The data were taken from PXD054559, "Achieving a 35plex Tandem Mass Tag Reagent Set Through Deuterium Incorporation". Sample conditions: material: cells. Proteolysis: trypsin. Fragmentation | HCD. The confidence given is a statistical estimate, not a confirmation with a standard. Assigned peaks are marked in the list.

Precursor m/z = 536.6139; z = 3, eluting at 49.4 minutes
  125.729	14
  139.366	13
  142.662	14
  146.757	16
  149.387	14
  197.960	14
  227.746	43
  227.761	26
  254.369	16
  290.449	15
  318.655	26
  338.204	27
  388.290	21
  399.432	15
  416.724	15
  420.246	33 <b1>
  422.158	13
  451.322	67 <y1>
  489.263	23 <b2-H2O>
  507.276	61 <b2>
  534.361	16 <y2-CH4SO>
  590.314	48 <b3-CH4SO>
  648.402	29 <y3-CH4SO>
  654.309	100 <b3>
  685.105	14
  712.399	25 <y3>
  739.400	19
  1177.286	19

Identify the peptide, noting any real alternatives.
(+304.21)-DSM(+15.99)IENM(+15.99)K(+304.21)
Probability correct: 98%

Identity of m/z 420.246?
m/z 420.246, ion b1, the first residue (D), charge 1+.

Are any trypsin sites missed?
No missed sites.

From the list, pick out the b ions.
b1, b2 and b3.